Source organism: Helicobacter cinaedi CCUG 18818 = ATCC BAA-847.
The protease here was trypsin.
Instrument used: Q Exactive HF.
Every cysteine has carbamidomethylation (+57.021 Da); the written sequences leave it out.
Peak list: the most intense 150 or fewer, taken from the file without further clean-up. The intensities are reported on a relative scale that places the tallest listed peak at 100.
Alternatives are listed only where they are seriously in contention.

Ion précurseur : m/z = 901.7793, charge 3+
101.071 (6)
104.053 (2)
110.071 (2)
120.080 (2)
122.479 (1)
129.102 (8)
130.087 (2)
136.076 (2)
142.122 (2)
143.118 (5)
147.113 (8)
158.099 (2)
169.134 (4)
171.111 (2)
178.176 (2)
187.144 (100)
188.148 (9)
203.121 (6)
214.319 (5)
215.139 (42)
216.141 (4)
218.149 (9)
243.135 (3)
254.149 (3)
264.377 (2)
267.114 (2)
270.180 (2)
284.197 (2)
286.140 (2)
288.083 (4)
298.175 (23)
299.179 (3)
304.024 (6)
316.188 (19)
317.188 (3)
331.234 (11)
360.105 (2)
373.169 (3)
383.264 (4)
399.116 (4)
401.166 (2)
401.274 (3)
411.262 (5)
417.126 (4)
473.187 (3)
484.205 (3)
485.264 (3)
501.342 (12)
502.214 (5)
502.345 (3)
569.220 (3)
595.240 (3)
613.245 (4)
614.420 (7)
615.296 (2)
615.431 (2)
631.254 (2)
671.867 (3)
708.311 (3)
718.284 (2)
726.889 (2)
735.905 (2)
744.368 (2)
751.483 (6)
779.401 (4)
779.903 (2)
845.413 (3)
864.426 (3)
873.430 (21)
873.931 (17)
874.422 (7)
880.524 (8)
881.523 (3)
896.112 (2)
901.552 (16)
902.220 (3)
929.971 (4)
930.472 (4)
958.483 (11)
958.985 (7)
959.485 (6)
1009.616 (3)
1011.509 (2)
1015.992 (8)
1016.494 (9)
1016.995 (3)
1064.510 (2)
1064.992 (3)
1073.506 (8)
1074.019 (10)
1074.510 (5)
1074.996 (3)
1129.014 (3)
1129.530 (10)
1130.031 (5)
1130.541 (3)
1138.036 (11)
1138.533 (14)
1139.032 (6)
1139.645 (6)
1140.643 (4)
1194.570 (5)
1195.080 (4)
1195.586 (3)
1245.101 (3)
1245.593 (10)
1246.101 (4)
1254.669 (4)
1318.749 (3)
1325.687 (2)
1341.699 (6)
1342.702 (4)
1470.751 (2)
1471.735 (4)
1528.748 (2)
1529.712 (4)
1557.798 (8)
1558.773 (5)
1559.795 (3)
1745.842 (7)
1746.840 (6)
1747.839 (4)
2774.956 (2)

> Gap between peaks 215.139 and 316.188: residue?
Observed 101.049, residue mass 101.048, matched to threonine (T).

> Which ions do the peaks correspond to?
| m/z | ion |
|---|---|
| 147.113 | y1 |
| 218.149 | y2 |
| 331.234 | y3 |
| 501.342 | y5 |
| 614.420 | y6 |
| 751.483 | y7 |
| 880.524 | y8 |
| 1139.645 | y10 |
| 1254.669 | y11 |
| 1341.699 | y12 |
| 1470.751 | y13 |
| 1557.798 | y14 |
| 779.401 | y14^2 |
| 1745.842 | y16 |
| 873.430 | y16^2 |
| 929.971 | y17^2 |
| 1015.992 | y19^2 |
| 1073.506 | y20^2 |
| 1138.036 | y21^2 |
| 1194.570 | y22^2 |
| 1245.101 | y23^2 |
| 215.139 | b2 |
| 316.188 | b3 |
| 958.483 | b9 |
| 129.102 | y1-18 |
| 130.087 | y1-17 |
| 726.889 | y13-18^2 |
| 864.426 | y16-18^2 |
| 1064.510 | y20-18^2 |
| 1064.992 | y20-17^2 |
| 1129.014 | y21-18^2 |
| 298.175 | b3-18 |
| 411.262 | b4-18 |
| 1129.530 | b11-17 |
| 187.144 | a2 |
| 930.472 | a9 |
| 896.112 | prec-17^3 |
| 143.118 | internal-GI-28 |
| 171.111 | internal-GI |
| 243.135 | internal-IE |
| 284.197 | internal-LGI |
| 286.140 | internal-N(+0.98)GI |
| 288.083 | internal-DN(+0.98)G |
| 360.105 | internal-EDN(+0.98) |
| 401.166 | internal-DN(+0.98)GI |
| 417.126 | internal-EDN(+0.98)G |
| 473.187 | internal-IEDN(+0.98) |
| 104.053 | Imm-M |
| 110.071 | Imm-H |
| 188.148 | a2 M+1 |
| 216.141 | b2 M+1 |
| 299.179 | b3-18 M+1 |
| 317.188 | b3 M+1 |
| 502.345 | y5 M+1 |
| 779.903 | y14^2 M+1 |
| 873.931 | y16^2 M+1 |
| 881.523 | y8 M+1 |
| 959.485 | b9 M+1 |
| 1016.494 | y19^2 M+1 |
| 1016.995 | y19^2 M+2 |
| 1130.541 | b11-17 M+1 |
| 1138.533 | y21^2 M+1 |
| 1139.032 | y21^2 M+2 |
| 1140.643 | y10 M+1 |
| 1195.080 | y22^2 M+1 |
| 1195.586 | y22^2 M+2 |
| 1342.702 | y12 M+1 |
| 1746.840 | y16 M+1 |
| 1747.839 | y16 M+2 |

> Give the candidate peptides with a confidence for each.
TLTIEDN(+0.98)GIGMSESDMKEHLGIIAK (confidence 0.95)

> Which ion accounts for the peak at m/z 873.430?
The ion y16^2 gives the peak at m/z 873.430; it corresponds to the last 16 residues (GMSESDMKEHLGIIAK), charge 2+.

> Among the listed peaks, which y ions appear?
y1, y2, y3, y5, y6, y7, y8, y10, y11, y12, y13, y14, y16, y17, y19, y20, y21, y22 and y23.

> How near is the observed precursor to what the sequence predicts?
Theoretical m/z = 901.7787, thus error = +0.7 ppm.

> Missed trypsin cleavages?
Count: 1. Location: after K17.